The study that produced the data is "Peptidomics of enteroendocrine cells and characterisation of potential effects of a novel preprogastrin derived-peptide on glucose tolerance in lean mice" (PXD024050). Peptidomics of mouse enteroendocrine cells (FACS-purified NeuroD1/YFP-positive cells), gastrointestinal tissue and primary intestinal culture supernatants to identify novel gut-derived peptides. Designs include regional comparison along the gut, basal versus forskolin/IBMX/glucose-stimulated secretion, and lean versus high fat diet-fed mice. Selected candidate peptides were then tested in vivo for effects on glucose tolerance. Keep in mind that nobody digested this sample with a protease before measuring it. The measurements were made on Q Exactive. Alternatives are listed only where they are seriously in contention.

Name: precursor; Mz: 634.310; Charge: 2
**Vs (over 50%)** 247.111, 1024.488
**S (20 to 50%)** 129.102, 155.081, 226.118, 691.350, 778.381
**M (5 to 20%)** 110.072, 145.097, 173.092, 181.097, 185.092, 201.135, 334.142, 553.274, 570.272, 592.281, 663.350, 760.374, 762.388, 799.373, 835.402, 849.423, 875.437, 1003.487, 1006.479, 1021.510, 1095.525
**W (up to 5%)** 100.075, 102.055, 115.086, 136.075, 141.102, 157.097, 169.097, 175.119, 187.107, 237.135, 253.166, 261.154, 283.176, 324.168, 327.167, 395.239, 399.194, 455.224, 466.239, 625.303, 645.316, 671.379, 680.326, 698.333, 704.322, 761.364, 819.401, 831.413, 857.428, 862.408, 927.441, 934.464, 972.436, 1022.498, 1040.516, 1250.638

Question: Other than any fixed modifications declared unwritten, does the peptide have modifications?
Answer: Modifications to report: none.

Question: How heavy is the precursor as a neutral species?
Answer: 1266.605 Da, from (m/z − 1.00728) × 2.

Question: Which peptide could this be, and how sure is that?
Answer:
* ATAPQTQHVSPM (prob. 99%)

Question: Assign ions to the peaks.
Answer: {"y2": 247.111, "y3": 334.142, "y5": 570.272, "y7": 799.373, "y8": 927.441, "y9": 1024.488, "y10": 1095.525, "b2": 173.092, "b8": 835.402, "b9": 934.464, "b10": 1021.510, "y9-H2O": 1006.479, "b2-H2O": 155.081, "b3-H2O": 226.118, "b7-H2O": 680.326, "b10-H2O": 1003.487, "a2": 145.097, "p-H2O++": 625.303, "int(AP-CO)": 141.102, "int(SP-CO)": 157.097, "int(AP)": 169.097, "int(SP)": 185.092, "int(VS)": 187.107, "int(HV)": 237.135, "int(HVS)": 324.168, "int(PQT)": 327.167, "int(PQTQ)": 455.224, "int(TQHV)": 466.239, "int(PQTQH)": 592.281, "int(PQTQHV)": 691.350, "imm(H)": 110.072}

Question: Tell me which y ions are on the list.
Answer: y2, y3, y5, y7, y8, y9 and y10.

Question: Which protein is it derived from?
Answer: Elongation factor 1-delta (Eef1d, P57776), residues 124 to 135.

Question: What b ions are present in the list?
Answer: b2, b8, b9 and b10.

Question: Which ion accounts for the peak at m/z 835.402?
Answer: What appears at m/z 835.402 is b8, namely the first 8 residues (ATAPQTQH), charge 1+.